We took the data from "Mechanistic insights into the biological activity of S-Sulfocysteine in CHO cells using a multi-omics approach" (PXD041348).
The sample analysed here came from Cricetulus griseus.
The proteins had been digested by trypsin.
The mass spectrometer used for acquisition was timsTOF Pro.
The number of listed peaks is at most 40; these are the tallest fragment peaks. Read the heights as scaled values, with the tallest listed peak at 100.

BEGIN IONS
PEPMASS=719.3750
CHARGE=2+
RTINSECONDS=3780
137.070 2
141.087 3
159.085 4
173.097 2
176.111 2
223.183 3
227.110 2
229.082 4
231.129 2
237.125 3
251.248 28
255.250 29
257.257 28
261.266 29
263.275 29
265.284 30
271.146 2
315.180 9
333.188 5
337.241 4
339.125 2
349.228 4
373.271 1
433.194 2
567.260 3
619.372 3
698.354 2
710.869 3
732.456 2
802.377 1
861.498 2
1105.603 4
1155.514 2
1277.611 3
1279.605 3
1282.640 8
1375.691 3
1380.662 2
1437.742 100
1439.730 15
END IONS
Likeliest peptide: [TMTpro]-NVTLEEDGTR
Assignment confidence: high, 90%
Modified residues: a TMTpro tag on the N-terminus; Formula: C53[13C]7H101N15[15N]2O23; Monoisotopic mass: 1436.7432 Da; Matched intensity: 32%; Backbone bonds with an ion: 4 of 9; Precursor neutral mass: 1436.735 Da; Order taken from the database: N1-T3, E6-D7, G8-R10
Annotation: y3-H2O (315.18), y3 (333.19), b3 (619.37), precursor-NH3++ (710.87), b4 (732.46), b5 (861.50), precursor (1437.74)